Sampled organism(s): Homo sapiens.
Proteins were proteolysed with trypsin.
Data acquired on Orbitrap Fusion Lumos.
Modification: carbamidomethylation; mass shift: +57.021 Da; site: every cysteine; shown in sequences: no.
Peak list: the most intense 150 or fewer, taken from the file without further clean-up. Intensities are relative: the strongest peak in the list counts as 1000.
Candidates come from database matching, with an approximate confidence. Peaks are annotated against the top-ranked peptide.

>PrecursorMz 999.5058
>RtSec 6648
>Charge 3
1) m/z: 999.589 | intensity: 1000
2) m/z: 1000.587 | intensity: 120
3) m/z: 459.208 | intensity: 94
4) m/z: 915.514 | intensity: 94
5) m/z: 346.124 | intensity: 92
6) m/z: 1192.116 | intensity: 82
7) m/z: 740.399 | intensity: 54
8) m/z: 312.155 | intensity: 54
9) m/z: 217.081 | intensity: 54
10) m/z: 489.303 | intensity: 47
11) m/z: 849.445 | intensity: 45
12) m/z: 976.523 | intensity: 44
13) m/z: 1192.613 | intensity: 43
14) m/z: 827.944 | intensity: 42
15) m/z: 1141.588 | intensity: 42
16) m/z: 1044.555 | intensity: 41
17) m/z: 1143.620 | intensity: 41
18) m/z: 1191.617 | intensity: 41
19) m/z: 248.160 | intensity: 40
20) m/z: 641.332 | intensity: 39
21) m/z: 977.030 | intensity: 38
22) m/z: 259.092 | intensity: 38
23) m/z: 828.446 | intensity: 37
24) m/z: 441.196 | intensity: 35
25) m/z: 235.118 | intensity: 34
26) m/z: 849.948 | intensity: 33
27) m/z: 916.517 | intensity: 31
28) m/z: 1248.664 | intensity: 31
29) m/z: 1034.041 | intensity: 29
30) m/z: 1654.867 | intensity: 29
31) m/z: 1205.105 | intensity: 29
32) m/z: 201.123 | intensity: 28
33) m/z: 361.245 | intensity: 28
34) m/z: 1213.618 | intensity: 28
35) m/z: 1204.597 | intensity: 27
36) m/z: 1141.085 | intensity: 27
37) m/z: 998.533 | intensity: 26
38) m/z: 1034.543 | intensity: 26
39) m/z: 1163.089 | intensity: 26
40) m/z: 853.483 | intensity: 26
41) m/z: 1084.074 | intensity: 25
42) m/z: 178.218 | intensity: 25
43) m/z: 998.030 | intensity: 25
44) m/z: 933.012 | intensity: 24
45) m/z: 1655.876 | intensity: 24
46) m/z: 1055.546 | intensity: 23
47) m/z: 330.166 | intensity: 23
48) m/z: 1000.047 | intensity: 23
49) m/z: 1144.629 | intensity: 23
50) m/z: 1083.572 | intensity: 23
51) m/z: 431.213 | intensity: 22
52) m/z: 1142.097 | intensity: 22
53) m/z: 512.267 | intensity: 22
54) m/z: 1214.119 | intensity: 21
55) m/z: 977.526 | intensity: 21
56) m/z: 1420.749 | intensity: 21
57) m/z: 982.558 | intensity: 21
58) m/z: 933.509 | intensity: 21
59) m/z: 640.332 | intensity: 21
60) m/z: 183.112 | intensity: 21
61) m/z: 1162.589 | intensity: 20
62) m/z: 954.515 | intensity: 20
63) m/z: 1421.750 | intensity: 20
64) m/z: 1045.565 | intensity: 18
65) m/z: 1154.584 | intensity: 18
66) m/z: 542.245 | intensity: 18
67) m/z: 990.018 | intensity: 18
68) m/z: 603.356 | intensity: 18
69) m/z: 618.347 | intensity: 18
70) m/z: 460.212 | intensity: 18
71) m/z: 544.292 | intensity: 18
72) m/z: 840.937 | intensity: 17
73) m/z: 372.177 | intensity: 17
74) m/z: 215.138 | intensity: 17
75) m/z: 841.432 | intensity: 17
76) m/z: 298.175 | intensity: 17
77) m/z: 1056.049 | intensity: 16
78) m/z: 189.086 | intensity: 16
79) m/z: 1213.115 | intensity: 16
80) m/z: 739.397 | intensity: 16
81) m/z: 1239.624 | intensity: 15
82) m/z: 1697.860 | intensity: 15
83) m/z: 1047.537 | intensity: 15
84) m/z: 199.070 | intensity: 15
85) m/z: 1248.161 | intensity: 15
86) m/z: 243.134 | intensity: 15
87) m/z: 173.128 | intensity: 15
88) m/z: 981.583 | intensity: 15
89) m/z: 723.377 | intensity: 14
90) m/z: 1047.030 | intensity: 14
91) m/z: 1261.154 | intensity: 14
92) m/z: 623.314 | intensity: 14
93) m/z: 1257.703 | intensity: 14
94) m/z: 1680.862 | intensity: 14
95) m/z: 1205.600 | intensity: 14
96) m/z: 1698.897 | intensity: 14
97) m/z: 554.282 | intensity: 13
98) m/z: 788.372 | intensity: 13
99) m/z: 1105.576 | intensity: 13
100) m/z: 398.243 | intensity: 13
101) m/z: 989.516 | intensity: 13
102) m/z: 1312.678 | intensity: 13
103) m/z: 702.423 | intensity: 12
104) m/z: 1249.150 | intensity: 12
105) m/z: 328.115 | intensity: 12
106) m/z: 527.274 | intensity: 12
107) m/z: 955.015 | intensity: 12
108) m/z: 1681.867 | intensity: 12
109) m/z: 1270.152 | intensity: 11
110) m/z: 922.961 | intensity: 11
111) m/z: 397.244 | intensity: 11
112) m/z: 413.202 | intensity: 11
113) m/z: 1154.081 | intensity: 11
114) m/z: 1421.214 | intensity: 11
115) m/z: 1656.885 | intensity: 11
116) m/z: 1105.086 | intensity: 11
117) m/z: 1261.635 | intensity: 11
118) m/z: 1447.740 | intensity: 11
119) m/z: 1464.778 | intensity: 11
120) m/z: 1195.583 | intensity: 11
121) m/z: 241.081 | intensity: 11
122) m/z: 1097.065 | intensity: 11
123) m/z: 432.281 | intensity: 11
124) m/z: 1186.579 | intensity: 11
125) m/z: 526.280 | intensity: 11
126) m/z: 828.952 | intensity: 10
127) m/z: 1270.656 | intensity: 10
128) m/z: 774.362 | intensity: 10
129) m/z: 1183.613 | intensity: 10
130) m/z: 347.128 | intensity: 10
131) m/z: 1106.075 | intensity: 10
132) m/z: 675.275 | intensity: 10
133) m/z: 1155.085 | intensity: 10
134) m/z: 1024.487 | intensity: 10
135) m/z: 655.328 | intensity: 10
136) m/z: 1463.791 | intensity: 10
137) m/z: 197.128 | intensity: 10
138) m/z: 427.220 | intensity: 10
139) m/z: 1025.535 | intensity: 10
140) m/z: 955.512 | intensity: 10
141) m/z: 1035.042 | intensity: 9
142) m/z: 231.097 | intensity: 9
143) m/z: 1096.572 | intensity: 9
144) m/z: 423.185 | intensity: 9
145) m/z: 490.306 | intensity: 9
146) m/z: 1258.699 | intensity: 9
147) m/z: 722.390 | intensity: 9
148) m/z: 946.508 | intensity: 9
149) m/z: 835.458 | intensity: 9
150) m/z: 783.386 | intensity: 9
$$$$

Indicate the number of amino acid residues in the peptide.
It contains 27 residues.

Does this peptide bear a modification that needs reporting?
Yes, modified as follows: citrullination on R16.

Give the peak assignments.
173.128	a2
183.112	b2-H2O
201.123	b2
248.160	y2
298.175	internal-SPL
312.155	b3-H2O
328.115	internal-SEE-H2O
330.166	b3
346.124	internal-SEE
347.128	internal-SEE+i
361.245	y3
372.177	internal-EEL
413.202	internal-DSPL
427.220	internal-EPSL
431.213	a4
432.281	y4
441.196	b4-H2O
459.208	b4
460.212	b4+i
489.303	y5
490.306	y5+i
554.282	b5-H2O
618.347	y6
655.328	b6-H2O
723.377	y13-H2O^2
788.372	b7
840.937	y15-NH3^2
841.432	y15-NH3^2+i
849.445	y15^2
849.948	y15^2+i
915.514	y9
916.517	y9+i
954.515	y17^2
955.015	y17^2+i
955.512	y17^2+2i
989.516	y18-NH3^2
990.018	y18-NH3^2+i
1044.555	y10
1045.565	y10+i
1047.030	y19-NH3^2
1047.537	y19-NH3^2+i
1055.546	y19^2
1056.049	y19^2+i
1096.572	y20-NH3^2
1097.065	y20-NH3^2+i
1105.086	y20^2
1143.620	y11
1144.629	y11+i
1154.081	y21-NH3^2
1154.584	y21-NH3^2+i
1155.085	y21-NH3^2+2i
1162.589	y21^2
1163.089	y21^2+i
1204.597	y22-NH3^2
1205.105	y22-NH3^2+i
1205.600	y22-NH3^2+2i
1213.115	y22^2
1213.618	y22^2+i
1214.119	y22^2+2i
1261.154	y23-NH3^2
1680.862	y15-NH3
1681.867	y15-NH3+i

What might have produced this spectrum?
ISEELTDVDSPLPHYR(+0.98)VEPSLEGALTK - good, 90%

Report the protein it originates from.
Ermin (ERMN, Q8TAM6), residues 29 to 55.

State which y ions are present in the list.
y2, y3, y4, y5, y6, y9, y10, y11, y15, y17, y19, y20, y21 and y22.

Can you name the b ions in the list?
b2, b3, b4 and b7.

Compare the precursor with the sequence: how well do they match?
Calculated m/z 999.5081 implies an error of -2.3 ppm.